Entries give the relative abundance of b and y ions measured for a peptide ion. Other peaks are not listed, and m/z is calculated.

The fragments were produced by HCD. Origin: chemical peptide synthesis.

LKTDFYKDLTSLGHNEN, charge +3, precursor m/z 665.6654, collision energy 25
133.061   0.09 (y1)
242.186   0.31 (b2)
262.103   0.02 (y2)
343.234   0.04 (b3)
376.146   0.04 (y3)
385.675   0.02 (y7++)
436.199   0.02 (y8++)
448.747   0.01 (b7++)
458.261   0.06 (b4)
506.261   0.07 (b8++)
513.205   0.03 (y4)
562.803   0.12 (b9++)
570.227   0.20 (y5)
605.329   0.05 (b5)
613.327   0.15 (b10++)
614.302   0.03 (y11++)
656.843   0.08 (b11++)
683.311   0.11 (y6)
695.833   0.04 (y12++)
713.385   0.06 (b12++)
768.393   0.06 (b6)
769.368   0.08 (y13++)
770.343   0.21 (y7)
810.425   0.04 (b14++)
826.881   0.11 (y14++)
867.446   0.05 (b15++)
871.390   0.14 (y8)
877.405   1.00 (y15++)
896.488   0.02 (b7)
931.968   0.11 (b16++)
941.453   0.05 (y16++)
984.474   0.05 (y9)
1011.515   0.02 (b8)
1099.501   0.04 (y10)
1124.599   0.02 (b9)
1227.596   0.01 (y11)

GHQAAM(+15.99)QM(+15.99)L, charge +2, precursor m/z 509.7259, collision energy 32
132.102   0.07 (y1)
195.088   1.00 (b2)
279.137   0.34 (y2)
306.632   0.65 (b6++)
323.146   0.46 (b3)
370.661   0.42 (b7++)
394.183   0.32 (b4)
407.196   0.06 (y3)
444.179   0.19 (b8++)
465.220   0.64 (b5)
554.231   0.05 (y4)
612.256   0.62 (b6)
625.268   0.02 (y5)
740.314   0.66 (b7)
887.350   0.07 (b8)

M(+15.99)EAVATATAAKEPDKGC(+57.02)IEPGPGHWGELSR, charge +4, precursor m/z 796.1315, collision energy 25
175.119   0.03 (y1)
277.085   0.48 (b2)
348.122   0.58 (b3)
375.235   0.02 (y3)
398.200   0.01 (y11+++)
442.722   0.04 (y7++)
447.191   0.29 (b4)
518.228   0.09 (b5)
519.759   0.07 (y9++)
561.299   0.06 (y5)
593.958   0.02 (y16+++)
595.790   0.04 (b12++)
596.797   0.70 (y11++)
619.276   0.02 (b6)
661.318   0.02 (y12++)
663.980   0.03 (b19+++)
664.651   0.09 (y18+++)
690.313   0.03 (b7)
701.830   0.01 (b14++)
707.665   0.02 (y19+++)
715.338   0.03 (b21+++)
717.860   0.02 (y13++)
747.378   0.13 (y6)
750.364   0.04 (y20+++)
765.877   0.01 (b15++)
774.043   0.08 (y21+++)
797.722   0.04 (y22+++)
797.875   0.03 (y14++)
812.383   0.05 (b24+++)
826.386   0.09 (y15++)
831.404   0.14 (y23+++)
855.083   0.14 (y24+++)
874.403   0.05 (b17++)
874.409   0.05 (b25+++)
884.437   0.02 (y7)
888.766   0.40 (y25+++)
890.433   0.08 (y16++)
912.445   1.00 (y26+++)
933.435   0.01 (b10)
941.459   0.03 (y8)
945.468   0.58 (y27+++)
969.147   0.64 (y28+++)
995.466   0.14 (b19++)
996.473   0.22 (y18++)
1012.161   0.07 (y29+++)
1038.512   0.04 (y9)
1060.995   0.04 (y19++)
1072.504   0.02 (b21++)
1095.533   0.02 (y10)
1125.042   0.03 (y20++)
1149.541   0.02 (b23++)
1160.561   0.04 (y21++)
1190.572   0.02 (b12)
1192.586   0.14 (y11)
1196.079   0.02 (y22++)
1246.603   0.01 (y23++)
1321.628   0.01 (y12)